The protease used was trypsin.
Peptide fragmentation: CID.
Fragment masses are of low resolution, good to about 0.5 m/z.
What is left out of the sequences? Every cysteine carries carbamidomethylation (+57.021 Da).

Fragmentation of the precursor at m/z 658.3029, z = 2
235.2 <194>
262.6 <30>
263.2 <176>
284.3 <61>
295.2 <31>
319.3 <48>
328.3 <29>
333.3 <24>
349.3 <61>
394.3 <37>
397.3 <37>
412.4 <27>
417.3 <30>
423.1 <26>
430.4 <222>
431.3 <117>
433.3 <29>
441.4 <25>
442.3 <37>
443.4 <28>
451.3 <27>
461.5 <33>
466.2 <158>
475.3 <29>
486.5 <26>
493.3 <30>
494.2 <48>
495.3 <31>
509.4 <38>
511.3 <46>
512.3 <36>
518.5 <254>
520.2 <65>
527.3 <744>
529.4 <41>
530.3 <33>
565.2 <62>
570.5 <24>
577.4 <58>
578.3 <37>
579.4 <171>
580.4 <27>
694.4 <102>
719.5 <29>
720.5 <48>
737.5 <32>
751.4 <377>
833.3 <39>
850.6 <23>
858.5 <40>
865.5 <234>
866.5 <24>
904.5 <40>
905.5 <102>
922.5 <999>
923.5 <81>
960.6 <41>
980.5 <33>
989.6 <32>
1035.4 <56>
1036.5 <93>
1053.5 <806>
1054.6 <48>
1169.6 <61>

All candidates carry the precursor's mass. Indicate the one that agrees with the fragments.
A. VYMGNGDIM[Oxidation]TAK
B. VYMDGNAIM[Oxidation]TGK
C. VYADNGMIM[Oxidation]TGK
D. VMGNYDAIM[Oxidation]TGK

A, VYMGNGDIM[Oxidation]TAK.

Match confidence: very likely
Runners-up: VYMGNGDIMTSK (long shot)
Annotation under the best match:
y9+ 922.5
y10+ 1053.5
y10++ 527.3
y7+ 751.4
y10-H2O++ 518.5
y8+ 865.5
a2+ 235.2
b2+ 263.2
y5+ 579.4
y4+ 466.2
y9-NH3+ 905.5
y6+ 694.4
y10-NH3+ 1036.5
y9+ iso1 923.5
b11+ 1169.6
y10-H2O+ 1035.4
y3+ 319.3
y10+ iso1 1054.6
y9-H2O+ 904.5
b3+ 394.3
b9-NH3+ 980.5
b7+ 737.5
y5+ iso1 580.4
b4+ 451.3
y8+ iso1 866.5